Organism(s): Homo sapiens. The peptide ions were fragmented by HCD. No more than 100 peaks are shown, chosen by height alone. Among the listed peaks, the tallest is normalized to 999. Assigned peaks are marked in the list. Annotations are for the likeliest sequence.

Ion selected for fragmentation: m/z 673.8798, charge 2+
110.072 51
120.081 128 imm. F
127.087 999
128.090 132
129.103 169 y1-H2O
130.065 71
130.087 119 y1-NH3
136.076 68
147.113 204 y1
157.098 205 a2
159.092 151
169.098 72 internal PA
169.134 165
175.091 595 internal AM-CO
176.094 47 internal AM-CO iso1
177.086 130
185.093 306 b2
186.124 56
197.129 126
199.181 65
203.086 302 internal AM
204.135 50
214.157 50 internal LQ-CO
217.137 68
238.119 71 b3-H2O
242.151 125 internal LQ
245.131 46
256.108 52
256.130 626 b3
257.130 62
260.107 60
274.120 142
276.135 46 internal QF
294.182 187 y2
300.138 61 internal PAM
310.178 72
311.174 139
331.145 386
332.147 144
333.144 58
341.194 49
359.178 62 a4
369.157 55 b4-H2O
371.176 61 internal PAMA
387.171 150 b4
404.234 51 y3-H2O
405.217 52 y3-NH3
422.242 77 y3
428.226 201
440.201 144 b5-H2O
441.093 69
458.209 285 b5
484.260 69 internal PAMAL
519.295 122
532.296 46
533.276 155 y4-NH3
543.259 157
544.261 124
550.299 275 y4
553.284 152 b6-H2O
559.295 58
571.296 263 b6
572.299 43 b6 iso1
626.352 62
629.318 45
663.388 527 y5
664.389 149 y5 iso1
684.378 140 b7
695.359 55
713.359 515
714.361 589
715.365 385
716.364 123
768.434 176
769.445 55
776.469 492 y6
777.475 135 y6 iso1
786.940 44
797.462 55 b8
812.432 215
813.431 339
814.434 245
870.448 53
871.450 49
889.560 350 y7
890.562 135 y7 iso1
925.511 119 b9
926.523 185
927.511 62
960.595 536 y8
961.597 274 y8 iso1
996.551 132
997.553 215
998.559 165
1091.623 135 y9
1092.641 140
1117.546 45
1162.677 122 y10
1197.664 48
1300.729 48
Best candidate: SPAMALLLQQFK
Probability correct: 0.99
Not ruled out: none in contention
Modifications: none; Formula: C62H103N15O16S; Share of listed intensity explained: 51%; Bonds covered: 10 of 11; Protein: Mediator of RNA polymerase II transcription subunit 14 (MED14, O60244); Position in protein: 581-592; Protein's organism: Homo sapiens; Residues the ladder does not order: S1-P2